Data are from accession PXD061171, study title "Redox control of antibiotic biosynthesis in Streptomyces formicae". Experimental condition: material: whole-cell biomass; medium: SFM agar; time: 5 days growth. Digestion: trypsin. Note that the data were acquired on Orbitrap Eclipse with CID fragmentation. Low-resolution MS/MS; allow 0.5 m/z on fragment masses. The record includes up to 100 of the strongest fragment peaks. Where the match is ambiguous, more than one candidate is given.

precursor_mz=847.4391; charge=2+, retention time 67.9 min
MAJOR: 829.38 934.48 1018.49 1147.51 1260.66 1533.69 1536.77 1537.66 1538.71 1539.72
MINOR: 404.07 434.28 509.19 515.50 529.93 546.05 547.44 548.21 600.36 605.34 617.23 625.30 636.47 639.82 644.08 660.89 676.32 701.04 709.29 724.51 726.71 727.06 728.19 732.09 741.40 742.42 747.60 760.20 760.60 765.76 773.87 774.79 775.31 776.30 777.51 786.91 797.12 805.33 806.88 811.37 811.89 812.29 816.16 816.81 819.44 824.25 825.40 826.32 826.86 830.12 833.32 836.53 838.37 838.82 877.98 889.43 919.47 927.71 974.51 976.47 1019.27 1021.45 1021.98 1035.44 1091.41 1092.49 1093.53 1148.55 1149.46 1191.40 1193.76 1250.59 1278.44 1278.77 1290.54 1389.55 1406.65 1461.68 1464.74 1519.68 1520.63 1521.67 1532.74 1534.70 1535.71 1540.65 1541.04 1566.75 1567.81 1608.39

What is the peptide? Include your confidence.
[TMTpro]-EIEEETGWQLR
Conf.: confident

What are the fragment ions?
434.28 b1+, 547.44 b2+, 676.32 b3+, 742.42 y6-H2O+, 805.33 b4+, 838.37 parent-H2O++, 889.43 y7+, 934.48 b5+, 1018.49 y8+, 1035.44 b6+, 1092.49 b7+, 1093.53 b7+ isotope, 1147.51 y9+, 1148.55 y9+ isotope, 1250.59 a8+, 1260.66 y10+, 1389.55 b9-NH3+, 1406.65 b9+, 1519.68 b10+, 1520.63 b10+ isotope

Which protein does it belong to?
NTP pyrophosphohydrolase (KY5_1067, A0A291Q3M0), residues 70 to 80.

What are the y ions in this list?
y7, y8, y9 and y10.

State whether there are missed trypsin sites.
There are none.

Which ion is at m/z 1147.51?
The ion y9+ accounts for m/z 1147.51: the last 9 residues (EEETGWQLR), charge 1+.